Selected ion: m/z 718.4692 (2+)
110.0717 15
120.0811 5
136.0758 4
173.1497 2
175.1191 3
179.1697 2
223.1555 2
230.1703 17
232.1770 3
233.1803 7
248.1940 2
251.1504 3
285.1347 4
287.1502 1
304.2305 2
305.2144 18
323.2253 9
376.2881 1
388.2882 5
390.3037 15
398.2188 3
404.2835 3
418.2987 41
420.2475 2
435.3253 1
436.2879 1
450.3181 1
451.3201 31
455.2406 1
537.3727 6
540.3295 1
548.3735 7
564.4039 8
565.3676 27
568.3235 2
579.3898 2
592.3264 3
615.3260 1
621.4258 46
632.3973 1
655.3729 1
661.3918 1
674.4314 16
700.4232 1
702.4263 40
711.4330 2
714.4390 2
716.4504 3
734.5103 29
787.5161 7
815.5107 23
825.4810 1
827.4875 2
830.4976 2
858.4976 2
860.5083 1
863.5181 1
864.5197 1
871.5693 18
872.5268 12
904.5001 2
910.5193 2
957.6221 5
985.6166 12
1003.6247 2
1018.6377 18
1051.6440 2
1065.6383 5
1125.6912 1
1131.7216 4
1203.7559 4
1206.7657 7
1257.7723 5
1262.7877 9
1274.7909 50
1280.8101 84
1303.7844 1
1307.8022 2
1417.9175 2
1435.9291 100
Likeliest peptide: (+304.21)-LFHLGLK(+304.21) (0.99)
Mods: a TMTpro tag on the N-terminus and a TMTpro tag on K7; Elemental formula: C57[13C]14H116N12[15N]4O14; Calculated mass: 1434.9208 Da; Precursor error: +2.1 ppm; Intensity explained: 64%; Backbone bonds with an ion: 6 of 6; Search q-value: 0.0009; Protein: Sulfide:quinone oxidoreductase, mitochondrial (SQOR, A0A9F2QUP7); Position in protein: 444-450; Organism: Python bivittatus; Measured neutral mass: 1434.924 Da; Order not fixed by the main ion series: none
Ions assigned: imm. H at 110.0717; imm. F at 120.0811; internal HL-CO at 223.1555; internal HL at 251.1504; internal FH at 285.1347; cleaved tag at 305.2144; a1 at 390.3037; internal FHL at 398.2188; b1 at 418.2987; y5^2 at 436.2879; y1 at 451.3201; internal FHLG at 455.2406; a2 at 537.3727; y2 at 564.4039; b2 at 565.3676; y3 at 621.4258; a3 at 674.4314; b3 at 702.4263; y4 at 734.5103; a4 at 787.5161; b4 at 815.5107; y5 at 871.5693; b5 at 872.5268; a6 at 957.6221; b6 at 985.6166; y6 at 1018.6377; parent at 1435.9291

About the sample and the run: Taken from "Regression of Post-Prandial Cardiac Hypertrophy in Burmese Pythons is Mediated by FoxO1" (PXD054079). This sample is of Python bivittatus origin. Proteins were cut into peptides with trypsin. Acquisition instrument: Q Exactive HF-X. Fragments with a clear isotope pattern were recalculated as singly charged ions.